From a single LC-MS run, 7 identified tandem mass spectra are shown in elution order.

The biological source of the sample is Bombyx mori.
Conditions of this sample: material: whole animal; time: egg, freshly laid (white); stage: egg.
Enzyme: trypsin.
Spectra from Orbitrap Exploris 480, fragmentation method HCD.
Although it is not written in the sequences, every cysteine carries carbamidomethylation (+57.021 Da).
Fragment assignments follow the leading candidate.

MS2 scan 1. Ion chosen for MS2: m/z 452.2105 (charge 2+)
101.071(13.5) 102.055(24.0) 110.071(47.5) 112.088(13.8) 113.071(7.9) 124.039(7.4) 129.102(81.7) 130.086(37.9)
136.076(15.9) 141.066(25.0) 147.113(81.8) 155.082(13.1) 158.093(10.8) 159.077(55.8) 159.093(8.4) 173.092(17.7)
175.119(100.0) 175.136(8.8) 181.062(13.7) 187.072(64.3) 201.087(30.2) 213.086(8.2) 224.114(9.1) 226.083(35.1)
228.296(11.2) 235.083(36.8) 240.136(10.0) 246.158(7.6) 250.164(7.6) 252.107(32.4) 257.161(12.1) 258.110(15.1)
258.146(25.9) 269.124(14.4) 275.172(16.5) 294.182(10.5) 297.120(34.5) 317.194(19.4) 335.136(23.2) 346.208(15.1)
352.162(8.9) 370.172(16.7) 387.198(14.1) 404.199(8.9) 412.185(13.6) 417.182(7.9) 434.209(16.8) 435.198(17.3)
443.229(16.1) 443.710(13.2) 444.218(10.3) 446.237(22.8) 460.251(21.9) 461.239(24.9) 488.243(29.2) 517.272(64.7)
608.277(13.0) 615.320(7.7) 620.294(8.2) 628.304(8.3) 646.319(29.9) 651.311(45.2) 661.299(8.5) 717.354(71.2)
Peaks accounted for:
102.055 → imm(E)
112.088 → imm(R-NH3)
158.093 → y1-NH3
159.077 → a2
175.119 → y1
187.072 → b2
246.158 → y2
258.110 → b3
317.194 → y3
446.237 → y4
517.272 → y5
628.304 → y6-H2O
646.319 → y6
717.354 → y7
Candidate sequences:
#1 GEAEAEAAR (near certain, 99%)

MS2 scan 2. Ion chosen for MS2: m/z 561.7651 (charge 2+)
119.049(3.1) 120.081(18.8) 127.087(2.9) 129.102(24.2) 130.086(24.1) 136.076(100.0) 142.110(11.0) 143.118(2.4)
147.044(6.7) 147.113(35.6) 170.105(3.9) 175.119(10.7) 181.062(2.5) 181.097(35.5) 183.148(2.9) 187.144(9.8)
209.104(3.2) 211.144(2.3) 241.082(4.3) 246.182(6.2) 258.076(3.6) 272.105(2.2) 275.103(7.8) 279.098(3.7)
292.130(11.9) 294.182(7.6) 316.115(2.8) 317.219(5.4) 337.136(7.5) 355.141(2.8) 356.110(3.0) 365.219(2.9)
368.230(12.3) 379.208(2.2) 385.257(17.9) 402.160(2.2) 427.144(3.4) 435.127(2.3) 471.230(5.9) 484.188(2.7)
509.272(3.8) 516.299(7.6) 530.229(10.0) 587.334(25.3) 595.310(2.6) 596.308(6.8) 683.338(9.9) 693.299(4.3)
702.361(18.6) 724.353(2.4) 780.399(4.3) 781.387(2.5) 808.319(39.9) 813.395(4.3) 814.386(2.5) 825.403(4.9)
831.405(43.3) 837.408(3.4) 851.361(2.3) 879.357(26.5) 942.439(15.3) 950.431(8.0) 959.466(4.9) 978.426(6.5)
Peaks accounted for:
136.076 → imm(Y)
175.119 → y1
183.148 → internal PI-CO
211.144 → internal PI
275.103 → b2-NH3
292.130 → b2
316.115 → internal EDA
368.230 → y3-NH3
385.257 → y3
471.230 → y8-H2O^2
516.299 → y4
587.334 → y5
702.361 → y6
813.395 → y7-H2O
814.386 → y7-NH3
831.405 → y7
942.439 → y8-NH3
959.466 → y8
Candidate sequences:
#1 YQEDAMPIR (near certain, 99%)

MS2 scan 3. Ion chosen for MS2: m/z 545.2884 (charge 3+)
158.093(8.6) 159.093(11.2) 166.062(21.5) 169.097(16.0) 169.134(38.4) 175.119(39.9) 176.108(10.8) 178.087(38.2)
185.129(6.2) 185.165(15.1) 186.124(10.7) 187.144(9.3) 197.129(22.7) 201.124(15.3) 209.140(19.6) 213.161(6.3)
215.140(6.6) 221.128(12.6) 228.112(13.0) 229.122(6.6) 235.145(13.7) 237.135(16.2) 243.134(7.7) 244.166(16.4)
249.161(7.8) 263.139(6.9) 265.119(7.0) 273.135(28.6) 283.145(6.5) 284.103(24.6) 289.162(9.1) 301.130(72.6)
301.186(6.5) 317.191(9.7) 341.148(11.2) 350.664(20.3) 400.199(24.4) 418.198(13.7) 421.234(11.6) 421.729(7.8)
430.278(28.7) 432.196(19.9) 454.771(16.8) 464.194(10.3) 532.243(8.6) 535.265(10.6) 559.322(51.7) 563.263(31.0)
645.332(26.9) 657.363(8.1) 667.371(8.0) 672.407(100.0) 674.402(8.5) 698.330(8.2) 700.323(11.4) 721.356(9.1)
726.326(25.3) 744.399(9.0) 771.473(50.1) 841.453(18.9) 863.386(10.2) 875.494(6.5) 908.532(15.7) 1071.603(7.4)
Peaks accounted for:
158.093 → y1-NH3
175.119 → y1
185.129 → internal LA
185.165 → internal VI-CO
209.140 → internal HV-CO
213.161 → internal VI
215.140 → internal IE-CO
235.145 → internal VY-CO
237.135 → internal HV
243.134 → internal IE
263.139 → internal VY
273.135 → a2
301.130 → b2
317.191 → y3
400.199 → b3
430.278 → y4
432.196 → b6^2
454.771 → y8^2
464.194 → internal YYH
535.265 → a4
559.322 → y5
563.263 → b4
667.371 → y11^2
672.407 → y6
698.330 → a5
726.326 → b5
771.473 → y7
863.386 → b6
908.532 → y8
1071.603 → y9
Candidate sequences:
#1 YHVYYHVIELAAR (near certain, 99%)

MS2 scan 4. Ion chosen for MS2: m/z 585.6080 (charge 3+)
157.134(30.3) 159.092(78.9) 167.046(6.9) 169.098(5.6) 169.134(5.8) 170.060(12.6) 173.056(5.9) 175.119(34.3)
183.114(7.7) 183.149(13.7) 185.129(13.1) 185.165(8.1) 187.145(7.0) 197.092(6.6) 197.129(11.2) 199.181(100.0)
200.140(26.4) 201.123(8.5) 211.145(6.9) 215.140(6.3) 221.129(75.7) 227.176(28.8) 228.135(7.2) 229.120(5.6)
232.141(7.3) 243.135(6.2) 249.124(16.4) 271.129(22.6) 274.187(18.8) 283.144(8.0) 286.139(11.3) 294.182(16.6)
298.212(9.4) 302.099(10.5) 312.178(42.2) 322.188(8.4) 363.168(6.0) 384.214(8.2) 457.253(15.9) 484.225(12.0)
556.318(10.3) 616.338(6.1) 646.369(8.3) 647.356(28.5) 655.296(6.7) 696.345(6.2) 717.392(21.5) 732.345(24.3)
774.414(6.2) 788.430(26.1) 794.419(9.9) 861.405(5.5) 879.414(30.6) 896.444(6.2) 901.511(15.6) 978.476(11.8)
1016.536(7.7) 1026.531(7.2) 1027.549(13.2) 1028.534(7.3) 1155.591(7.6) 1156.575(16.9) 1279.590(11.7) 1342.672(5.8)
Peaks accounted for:
175.119 → y1
221.129 → a2
249.124 → b2
286.139 → internal IGD
302.099 → internal GDE
312.178 → y2
363.168 → b3
484.225 → y4
732.345 → y6
861.405 → y7-H2O
879.414 → y7
978.476 → y8
Candidate sequences:
#1 TFNIGDEVFFTGDHR (near certain, 99%)

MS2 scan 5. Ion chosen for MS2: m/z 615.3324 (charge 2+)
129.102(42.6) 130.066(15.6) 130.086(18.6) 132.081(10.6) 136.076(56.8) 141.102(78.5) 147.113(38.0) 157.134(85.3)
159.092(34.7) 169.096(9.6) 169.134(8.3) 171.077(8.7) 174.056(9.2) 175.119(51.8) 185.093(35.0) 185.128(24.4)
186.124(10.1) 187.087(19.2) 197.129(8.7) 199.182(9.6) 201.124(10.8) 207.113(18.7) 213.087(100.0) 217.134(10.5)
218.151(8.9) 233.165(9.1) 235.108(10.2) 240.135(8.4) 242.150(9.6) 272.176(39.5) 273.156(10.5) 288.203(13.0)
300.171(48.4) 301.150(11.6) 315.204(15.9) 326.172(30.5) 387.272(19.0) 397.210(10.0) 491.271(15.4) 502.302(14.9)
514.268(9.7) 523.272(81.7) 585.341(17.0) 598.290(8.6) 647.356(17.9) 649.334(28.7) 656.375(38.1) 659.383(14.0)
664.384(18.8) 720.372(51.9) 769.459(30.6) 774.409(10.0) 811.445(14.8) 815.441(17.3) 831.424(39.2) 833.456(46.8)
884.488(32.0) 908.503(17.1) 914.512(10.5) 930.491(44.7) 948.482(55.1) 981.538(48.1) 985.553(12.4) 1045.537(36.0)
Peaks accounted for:
157.134 → a2
175.119 → y1
185.128 → b2
288.203 → y2
326.172 → internal LPD
387.272 → y3
397.210 → b4
491.271 → y9-CH4SO^2
502.302 → y4
514.268 → y9-H2O^2
523.272 → y9^2
649.334 → y5
656.375 → y6-CH4SO
720.372 → y6
769.459 → y7-CH4SO
815.441 → y7-H2O
833.456 → y7
884.488 → y8-CH4SO
948.482 → y8
981.538 → y9-CH4SO
1045.537 → y9
Candidate sequences:
#1 ALPDLAM(+15.99)DVLR (near certain, 99%)

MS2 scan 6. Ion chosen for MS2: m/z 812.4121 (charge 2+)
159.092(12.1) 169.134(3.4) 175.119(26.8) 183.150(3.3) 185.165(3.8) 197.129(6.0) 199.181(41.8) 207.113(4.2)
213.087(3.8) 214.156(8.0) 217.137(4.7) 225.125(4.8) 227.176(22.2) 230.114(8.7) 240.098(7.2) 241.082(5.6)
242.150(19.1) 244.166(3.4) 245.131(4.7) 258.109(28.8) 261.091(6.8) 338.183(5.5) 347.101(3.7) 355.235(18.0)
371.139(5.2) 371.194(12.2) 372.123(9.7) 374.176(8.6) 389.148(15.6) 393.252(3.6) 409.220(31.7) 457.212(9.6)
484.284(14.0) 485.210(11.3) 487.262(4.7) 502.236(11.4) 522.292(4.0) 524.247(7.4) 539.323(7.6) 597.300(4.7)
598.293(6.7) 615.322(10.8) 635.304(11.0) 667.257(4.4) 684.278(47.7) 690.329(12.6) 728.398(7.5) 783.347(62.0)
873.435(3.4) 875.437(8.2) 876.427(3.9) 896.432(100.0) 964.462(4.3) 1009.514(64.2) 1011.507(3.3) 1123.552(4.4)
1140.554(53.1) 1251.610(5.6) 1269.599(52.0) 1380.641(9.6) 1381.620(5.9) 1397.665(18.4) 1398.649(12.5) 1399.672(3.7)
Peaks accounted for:
175.119 → y1
199.181 → a2
214.156 → internal LQ-CO
217.137 → internal MI-CO
227.176 → b2
230.114 → internal QE-CO
240.098 → internal QE-H2O
242.150 → internal LQ
245.131 → internal MI
258.109 → internal QE
261.091 → internal EM
338.183 → y2
347.101 → internal CDA
355.235 → b3
371.139 → internal QEM-H2O
371.194 → internal LQE
374.176 → internal EMI
389.148 → internal QEM
409.220 → y3
487.262 → internal EMIL
502.236 → internal LQEM
524.247 → y4
598.293 → b5-NH3
615.322 → b5
635.304 → y10^2
667.257 → y5-NH3
684.278 → y5
690.329 → y11-H2O^2
728.398 → b6
783.347 → y6
896.432 → y7
1009.514 → y8
1140.554 → y9
1269.599 → y10
1380.641 → y11-NH3
1397.665 → y11
Candidate sequences:
#1 LLQEMILVCDAYR (near certain, 99%)

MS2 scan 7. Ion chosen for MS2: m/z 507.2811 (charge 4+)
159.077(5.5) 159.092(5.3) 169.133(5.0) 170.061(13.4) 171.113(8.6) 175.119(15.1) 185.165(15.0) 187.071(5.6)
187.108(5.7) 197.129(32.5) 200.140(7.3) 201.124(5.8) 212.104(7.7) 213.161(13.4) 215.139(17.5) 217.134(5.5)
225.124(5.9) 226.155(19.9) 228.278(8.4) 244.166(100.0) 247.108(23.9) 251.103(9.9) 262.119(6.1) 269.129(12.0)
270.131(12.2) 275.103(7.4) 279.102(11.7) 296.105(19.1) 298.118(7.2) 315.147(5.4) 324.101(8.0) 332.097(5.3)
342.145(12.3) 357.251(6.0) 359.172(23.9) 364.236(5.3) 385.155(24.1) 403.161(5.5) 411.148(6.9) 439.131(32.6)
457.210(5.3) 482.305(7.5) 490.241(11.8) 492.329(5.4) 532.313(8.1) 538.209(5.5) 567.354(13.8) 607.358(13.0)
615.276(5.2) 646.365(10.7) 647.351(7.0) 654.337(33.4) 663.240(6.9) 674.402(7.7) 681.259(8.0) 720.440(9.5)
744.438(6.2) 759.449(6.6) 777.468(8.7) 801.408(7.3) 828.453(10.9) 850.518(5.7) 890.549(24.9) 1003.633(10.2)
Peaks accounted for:
215.139 → a2
225.124 → b2-H2O
226.155 → y2-H2O
244.166 → y2
357.251 → y3
364.236 → internal HLI
385.155 → b3-H2O
403.161 → b3
439.131 → internal CYD
482.305 → y8^2
492.329 → internal KHLI
567.354 → y10^2
663.240 → b5-H2O
681.259 → b5
850.518 → y7
Candidate sequences:
#1 EICYDVLGLLDKHLIPK (very likely, 90%)